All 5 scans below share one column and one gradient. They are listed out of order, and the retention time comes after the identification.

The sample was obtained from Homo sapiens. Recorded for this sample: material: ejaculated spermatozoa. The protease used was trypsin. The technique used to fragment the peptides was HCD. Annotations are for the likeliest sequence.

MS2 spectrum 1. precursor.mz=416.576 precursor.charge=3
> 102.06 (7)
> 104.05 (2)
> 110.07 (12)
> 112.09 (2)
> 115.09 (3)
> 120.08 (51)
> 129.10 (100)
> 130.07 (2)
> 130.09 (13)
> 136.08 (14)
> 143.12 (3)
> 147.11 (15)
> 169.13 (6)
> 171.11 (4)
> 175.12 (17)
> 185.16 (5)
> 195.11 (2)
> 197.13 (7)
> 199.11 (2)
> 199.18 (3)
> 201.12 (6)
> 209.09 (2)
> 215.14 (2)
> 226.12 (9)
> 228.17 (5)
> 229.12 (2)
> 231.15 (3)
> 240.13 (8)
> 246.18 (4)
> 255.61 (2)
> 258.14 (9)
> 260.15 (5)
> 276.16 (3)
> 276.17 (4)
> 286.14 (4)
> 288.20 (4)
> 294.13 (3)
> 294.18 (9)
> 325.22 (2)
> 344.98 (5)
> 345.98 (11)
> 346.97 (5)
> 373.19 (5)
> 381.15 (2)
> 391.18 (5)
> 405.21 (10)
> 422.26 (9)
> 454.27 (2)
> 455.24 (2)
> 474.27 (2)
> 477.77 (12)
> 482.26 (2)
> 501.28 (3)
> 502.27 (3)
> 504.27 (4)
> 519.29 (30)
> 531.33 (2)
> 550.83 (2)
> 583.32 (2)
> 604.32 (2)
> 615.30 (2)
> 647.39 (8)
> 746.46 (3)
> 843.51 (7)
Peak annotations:
y1 147.11
y2 294.18
y4 519.29
y4++ 260.15
y5 647.39
y7 843.51
y7++ 422.26
y9++ 550.83
b2 276.17
b3 405.21
b8++ 477.77
y1-H2O 129.10
y1-NH3 130.09
b5-H2O 583.32
internal PVK 325.22
internal PQF 373.19
internal KEPV 454.27
imm(E) 102.06
imm(F) 120.08
Possible identities:
  FKEPVKPQFK - confident
RT: 77.1 min

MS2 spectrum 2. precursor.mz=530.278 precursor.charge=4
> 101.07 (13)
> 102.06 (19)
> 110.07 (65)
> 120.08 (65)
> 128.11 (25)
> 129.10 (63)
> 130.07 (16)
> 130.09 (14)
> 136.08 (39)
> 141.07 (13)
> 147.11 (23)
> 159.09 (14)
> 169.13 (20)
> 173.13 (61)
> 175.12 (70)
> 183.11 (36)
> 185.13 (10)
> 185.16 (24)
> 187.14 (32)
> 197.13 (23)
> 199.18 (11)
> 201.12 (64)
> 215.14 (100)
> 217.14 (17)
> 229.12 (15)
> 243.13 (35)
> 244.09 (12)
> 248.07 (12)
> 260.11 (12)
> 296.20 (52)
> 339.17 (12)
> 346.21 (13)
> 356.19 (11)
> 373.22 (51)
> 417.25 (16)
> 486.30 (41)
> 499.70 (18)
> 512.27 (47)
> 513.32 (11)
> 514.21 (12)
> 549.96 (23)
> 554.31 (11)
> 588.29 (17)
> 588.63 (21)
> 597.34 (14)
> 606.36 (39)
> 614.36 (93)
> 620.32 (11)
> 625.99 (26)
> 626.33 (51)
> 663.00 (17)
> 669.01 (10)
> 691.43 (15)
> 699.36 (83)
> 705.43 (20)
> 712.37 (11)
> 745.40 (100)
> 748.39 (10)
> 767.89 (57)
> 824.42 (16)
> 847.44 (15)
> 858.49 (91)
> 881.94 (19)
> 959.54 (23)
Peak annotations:
y1 175.12
y3 417.25
y4 554.31
y6 712.37
y12++ 699.36
y13++ 767.89
y13+++ 512.27
y14++ 824.42
y14+++ 549.96
y15++ 881.94
y15+++ 588.29
y16+++ 625.99
y17+++ 669.01
b2 243.13
a2 215.14
imm(E) 102.06
imm(H) 110.07
y15+++ M+1 588.63
y16+++ M+1 626.33
Possible identities:
  LELDLHGLREETSAHIER - confident
RT: 152.9 min

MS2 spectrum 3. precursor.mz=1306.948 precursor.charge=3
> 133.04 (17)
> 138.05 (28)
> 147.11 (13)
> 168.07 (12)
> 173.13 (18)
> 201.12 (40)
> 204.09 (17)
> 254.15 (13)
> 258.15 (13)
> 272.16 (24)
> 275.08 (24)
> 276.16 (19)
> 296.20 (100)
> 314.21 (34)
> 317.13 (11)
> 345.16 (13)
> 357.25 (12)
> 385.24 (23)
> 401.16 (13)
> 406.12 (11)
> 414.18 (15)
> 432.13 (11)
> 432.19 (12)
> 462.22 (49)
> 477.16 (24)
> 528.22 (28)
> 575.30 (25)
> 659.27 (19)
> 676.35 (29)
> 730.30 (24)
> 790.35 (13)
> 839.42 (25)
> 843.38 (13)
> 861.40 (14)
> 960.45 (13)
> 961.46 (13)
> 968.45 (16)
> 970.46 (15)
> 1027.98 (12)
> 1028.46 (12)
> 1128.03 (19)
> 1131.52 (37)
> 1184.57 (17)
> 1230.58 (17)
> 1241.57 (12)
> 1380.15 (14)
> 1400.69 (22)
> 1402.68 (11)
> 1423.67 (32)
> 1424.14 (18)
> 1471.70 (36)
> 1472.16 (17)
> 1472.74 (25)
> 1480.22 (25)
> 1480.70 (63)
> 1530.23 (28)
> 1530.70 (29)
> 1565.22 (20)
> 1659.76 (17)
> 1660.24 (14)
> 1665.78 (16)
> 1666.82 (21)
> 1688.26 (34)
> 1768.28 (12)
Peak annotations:
y1 147.11
y2 276.16
y4 462.22
y5 575.30
y6 676.35
y7 839.42
y8 968.45
y9 1131.52
y10 1230.58
y12 1400.69
y22++ 1241.57
y28++ 1565.22
b2 201.12
b3 314.21
b4 385.24
b8 790.35
b9 861.40
b10 960.45
b16 1665.78
y2-H2O 258.15
y17-NH3++ 961.46
y26-NH3++ 1471.70
b3-H2O 296.20
b9-H2O 843.38
a2 173.13
a4 357.25
internal SLA-H2O 254.15
internal SLA 272.16
internal C[Carbamidomethyl]GG 275.08
internal GGMA 317.13
internal LAC[Carbamidomethyl] 345.16
internal C[Carbamidomethyl]GGM 406.12
internal SLAC[Carbamidomethyl] 432.19
imm(C(cam)) 133.04
Possible identities:
  LSLAC[Carbamidomethyl]GGMAVNSFEDLTVDC[Carbamidomethyl]LGHAGLVYEYTLGEEK - confident
RT: 259.7 min

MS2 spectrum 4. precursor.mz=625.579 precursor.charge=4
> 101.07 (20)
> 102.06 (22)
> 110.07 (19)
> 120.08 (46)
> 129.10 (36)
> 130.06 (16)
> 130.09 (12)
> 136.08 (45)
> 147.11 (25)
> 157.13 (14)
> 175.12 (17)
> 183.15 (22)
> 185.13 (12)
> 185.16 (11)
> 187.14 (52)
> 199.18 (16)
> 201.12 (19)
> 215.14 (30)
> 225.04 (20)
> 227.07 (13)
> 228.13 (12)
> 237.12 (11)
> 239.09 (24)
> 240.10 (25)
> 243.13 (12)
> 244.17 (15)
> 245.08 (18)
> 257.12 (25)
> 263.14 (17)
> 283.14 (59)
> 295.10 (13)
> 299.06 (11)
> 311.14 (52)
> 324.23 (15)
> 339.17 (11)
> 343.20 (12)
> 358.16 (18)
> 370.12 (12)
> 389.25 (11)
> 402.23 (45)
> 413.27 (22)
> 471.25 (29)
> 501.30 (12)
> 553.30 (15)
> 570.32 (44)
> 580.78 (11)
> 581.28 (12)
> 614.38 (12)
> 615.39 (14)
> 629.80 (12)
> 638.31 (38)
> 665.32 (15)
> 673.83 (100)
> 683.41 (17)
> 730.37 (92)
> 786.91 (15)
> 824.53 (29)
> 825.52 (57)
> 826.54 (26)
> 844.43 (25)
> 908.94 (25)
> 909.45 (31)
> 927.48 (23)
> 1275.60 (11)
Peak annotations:
y1 147.11
y3 389.25
y9++ 581.28
y10 1275.60
y10++ 638.31
y11++ 673.83
y12++ 730.37
y13++ 786.91
y14++ 844.43
y15++ 908.94
b2 215.14
b3 343.20
b4 471.25
b5 570.32
b6 683.41
b8 927.48
y1-H2O 129.10
y1-NH3 130.09
y10-NH3++ 629.80
y11-NH3++ 665.32
b5-NH3 553.30
a2 187.14
internal IED 358.16
imm(Q) 101.07
imm(E) 102.06
y15++ M+1 909.45
Possible identities:
  TIQQVIEDIIANQEEEEKNKK - confident
RT: 226.2 min

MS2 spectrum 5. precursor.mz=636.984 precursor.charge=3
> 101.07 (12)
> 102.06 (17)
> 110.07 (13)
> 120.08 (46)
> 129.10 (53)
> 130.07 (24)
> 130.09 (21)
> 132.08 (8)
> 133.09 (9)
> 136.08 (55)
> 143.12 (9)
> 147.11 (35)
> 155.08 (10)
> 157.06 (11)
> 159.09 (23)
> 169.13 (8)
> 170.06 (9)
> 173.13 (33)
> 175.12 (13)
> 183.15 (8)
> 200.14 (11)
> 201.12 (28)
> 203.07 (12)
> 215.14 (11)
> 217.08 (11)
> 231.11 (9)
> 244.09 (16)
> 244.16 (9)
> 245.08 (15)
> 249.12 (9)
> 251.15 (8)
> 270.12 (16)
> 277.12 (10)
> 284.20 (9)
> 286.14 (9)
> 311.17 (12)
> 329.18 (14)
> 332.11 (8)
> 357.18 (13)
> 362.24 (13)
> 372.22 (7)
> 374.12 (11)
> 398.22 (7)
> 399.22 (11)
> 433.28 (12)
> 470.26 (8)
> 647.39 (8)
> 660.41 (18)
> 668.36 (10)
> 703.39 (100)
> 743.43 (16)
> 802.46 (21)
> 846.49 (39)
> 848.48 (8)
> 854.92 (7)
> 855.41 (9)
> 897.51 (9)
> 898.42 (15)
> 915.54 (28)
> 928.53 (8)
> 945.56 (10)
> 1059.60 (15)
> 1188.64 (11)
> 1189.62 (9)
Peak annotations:
y1 147.11
y3 362.24
y4 433.28
y6 660.41
y7 846.49
y8 945.56
y9 1059.60
y10 1188.64
y11++ 668.36
y14++ 854.92
y15++ 898.42
b2 201.12
y1-H2O 129.10
y1-NH3 130.09
y8-NH3 928.53
a2 173.13
internal SDE 332.11
internal DEE 374.12
imm(E) 102.06
imm(F) 120.08
imm(W) 159.09
y14++ M+1 855.41
Possible identities:
  LSDEEFENVWNLASKK - confident
RT: 197.6 min